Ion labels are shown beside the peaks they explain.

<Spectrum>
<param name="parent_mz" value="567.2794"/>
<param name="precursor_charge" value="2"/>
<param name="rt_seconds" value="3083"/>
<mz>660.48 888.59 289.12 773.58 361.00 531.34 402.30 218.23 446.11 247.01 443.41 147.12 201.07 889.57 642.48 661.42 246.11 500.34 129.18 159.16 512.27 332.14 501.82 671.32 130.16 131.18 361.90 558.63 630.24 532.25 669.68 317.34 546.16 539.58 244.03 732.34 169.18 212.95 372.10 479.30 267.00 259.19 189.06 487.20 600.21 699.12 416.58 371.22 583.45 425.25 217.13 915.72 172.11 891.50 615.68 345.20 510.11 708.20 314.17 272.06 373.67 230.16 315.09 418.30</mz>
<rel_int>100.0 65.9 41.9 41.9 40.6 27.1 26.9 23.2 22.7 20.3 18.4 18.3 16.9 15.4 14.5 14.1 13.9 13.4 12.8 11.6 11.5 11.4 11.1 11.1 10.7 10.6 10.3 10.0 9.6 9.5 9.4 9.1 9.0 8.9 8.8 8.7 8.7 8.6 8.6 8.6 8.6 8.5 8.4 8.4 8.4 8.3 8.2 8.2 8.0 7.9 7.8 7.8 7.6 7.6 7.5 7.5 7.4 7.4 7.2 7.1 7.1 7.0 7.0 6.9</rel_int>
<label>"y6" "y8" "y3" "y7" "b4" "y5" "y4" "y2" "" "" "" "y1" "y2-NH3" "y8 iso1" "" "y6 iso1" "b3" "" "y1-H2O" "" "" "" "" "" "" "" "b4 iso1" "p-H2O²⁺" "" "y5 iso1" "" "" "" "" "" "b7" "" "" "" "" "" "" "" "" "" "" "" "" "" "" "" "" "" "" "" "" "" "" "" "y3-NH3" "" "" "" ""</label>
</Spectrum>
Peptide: GGMDIEEIAAK (confidence 0.99)
Monoisotopic mass: 1132.5434 Da | Explained intensity: 54% | Bond coverage: 8 of 10 | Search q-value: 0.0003 | Source protein: Succinate--CoA ligase [ADP-forming] subunit beta (mtkA, A0A1S1P402) | Position in protein: 129-139 | Organism: Methylorubrum extorquens | Measured neutral mass: 1132.544 Da | Order not shown by the fragments: G1-M3

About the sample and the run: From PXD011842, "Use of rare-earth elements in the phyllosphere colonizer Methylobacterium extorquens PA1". Sampled organism(s): Methylorubrum extorquens PA1. Sample details: strain: PA1; material: bacterial cells. Protease: trypsin. Acquired on Orbitrap Fusion with HCD. Expect fragment mass errors of up to 0.5 m/z.